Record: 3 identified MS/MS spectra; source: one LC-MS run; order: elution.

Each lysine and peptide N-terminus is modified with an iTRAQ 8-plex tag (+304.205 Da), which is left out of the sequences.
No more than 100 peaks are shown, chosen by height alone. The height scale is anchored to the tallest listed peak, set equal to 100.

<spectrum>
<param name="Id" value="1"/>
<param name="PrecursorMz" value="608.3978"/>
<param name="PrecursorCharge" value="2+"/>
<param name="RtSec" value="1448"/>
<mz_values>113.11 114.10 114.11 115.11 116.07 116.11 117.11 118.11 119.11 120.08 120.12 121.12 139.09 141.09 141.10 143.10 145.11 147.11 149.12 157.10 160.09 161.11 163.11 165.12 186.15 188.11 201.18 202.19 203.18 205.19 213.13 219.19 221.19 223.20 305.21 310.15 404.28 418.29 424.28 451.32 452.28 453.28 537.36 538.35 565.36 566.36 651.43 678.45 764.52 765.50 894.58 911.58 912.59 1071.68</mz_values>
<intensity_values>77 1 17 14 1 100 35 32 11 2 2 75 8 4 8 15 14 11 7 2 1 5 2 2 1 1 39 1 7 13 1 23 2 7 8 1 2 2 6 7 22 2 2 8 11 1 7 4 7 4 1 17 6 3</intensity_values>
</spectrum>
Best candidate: LFILIHR, probable, 90%
Monoisotopic mass: 1214.7806 Da
Precursor error: +0.4 ppm
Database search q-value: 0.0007
Residues the ladder does not order: L4-R7
Identified fragments: 116.11 reporter ion, 113.11 reporter ion, 121.12 reporter ion, 117.11 reporter ion, 118.11 reporter ion, 114.11 reporter ion, 115.11 reporter ion, 565.36 b2, 119.11 reporter ion, 538.35 y4, 651.43 y5, 678.45 b3, 418.29 b1, 120.12 reporter ion, 537.36 a2, 114.10 reporter ion, 566.36 b2 M+1

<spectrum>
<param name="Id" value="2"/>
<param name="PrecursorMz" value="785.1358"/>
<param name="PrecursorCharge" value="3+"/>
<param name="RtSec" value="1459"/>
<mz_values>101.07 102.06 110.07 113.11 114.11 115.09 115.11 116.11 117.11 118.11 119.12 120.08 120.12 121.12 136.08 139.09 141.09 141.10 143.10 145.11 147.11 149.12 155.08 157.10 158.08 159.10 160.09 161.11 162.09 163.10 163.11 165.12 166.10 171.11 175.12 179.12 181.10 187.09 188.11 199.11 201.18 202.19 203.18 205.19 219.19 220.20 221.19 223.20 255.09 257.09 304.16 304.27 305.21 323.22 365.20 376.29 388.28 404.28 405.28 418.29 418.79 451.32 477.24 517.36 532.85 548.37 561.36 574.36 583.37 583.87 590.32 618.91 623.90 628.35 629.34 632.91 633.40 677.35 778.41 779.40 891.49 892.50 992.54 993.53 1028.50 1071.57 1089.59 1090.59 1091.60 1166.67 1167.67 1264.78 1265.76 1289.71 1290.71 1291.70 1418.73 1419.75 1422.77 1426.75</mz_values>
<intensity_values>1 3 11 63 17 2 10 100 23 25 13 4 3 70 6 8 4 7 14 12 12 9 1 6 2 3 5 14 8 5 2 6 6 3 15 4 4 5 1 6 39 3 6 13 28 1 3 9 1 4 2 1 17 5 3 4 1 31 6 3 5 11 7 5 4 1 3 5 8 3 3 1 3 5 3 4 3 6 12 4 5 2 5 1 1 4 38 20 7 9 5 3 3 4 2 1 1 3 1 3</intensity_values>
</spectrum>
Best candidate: VKVETVPTITSIGASSR, confident, 99%
Monoisotopic mass: 2352.3838 Da
Precursor error: +0.8 ppm
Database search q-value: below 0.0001
Residues the ladder does not order: G13-S16
Identified fragments: 116.11 reporter ion, 121.12 reporter ion, 113.11 reporter ion, 1089.59 y11, 404.28 b1, 118.11 reporter ion, 117.11 reporter ion, 1090.59 y11 M+1, 305.21 cleaved tag, 114.11 reporter ion, 175.12 y1, 119.12 reporter ion, 778.41 y8, 115.11 reporter ion, 583.37 b5++, 1091.60 y11 M+2, 477.24 y5, 677.35 y7, 405.28 b1 M+1, 891.49 y9, 418.79 b2++, 992.54 y10, 574.36 b5-H2O++, 376.29 a1, 1289.71 y13, 632.91 b6++, 532.85 b4++, 1071.57 y11-H2O, 583.87 b5++ M+1, 102.06 imm E, 623.90 b6-H2O++, 120.12 reporter ion, 590.32 y6, 1264.78 b6, 892.50 y9 M+1, 1290.71 y13 M+1, 1418.73 y14

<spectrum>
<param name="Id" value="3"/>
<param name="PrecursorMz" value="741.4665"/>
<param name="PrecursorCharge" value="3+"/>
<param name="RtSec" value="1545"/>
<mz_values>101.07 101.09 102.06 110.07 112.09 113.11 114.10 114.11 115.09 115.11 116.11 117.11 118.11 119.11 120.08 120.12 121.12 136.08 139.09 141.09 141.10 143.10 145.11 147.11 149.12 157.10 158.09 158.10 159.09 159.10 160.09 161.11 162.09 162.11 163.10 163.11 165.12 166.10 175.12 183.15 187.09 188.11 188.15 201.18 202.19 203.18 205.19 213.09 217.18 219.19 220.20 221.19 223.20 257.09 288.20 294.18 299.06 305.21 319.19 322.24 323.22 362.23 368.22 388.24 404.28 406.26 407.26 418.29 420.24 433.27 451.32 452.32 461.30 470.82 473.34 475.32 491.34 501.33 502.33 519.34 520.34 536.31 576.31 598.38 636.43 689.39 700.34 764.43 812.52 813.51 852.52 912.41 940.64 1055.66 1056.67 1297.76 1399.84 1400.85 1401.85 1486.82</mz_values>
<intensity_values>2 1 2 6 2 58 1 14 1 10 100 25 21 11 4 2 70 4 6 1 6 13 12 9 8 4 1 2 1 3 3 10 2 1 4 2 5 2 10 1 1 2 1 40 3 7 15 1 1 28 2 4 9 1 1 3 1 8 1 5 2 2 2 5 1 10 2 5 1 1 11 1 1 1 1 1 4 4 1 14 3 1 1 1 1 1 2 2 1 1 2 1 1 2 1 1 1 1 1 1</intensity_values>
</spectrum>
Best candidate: TLPPVLELDGKK, probable, 90%
Monoisotopic mass: 2221.3814 Da
Precursor error: -1.7 ppm
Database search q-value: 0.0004
Residues the ladder does not order: P3-V5, L6-L8, G10-K11
Identified fragments: 116.11 reporter ion, 121.12 reporter ion, 113.11 reporter ion, 117.11 reporter ion, 118.11 reporter ion, 114.11 reporter ion, 519.34 b2, 119.11 reporter ion, 451.32 y1, 406.26 b1, 115.11 reporter ion, 305.21 cleaved tag, 501.33 b2-H2O, 491.34 a2, 520.34 b2 M+1, 120.12 reporter ion, 407.26 b1 M+1, 1055.66 y4, 852.52 y10++, 102.06 imm E, 452.32 y1 M+1, 940.64 y3, 812.52 b5, 1056.67 y4 M+1, 502.33 b2-H2O M+1, 470.82 y3++, 114.10 reporter ion, 598.38 b3-H2O

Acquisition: The biological material was derived from Acanthochromis polyacanthus. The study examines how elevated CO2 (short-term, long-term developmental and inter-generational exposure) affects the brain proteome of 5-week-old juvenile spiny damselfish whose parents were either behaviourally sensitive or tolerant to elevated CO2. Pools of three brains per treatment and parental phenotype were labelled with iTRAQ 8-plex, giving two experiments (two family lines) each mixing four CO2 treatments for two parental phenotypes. Sample conditions: material: whole brain; time: juvenile, 5 weeks old; extract: protein, tryptic peptides, SCX fractionated; mixed channels: control and elevated CO2 (short-term, long-term, inter-generational) for sensitive and tolerant parental phenotypes. Protein digestion was performed with trypsin. Spectra were acquired on Q Exactive HF.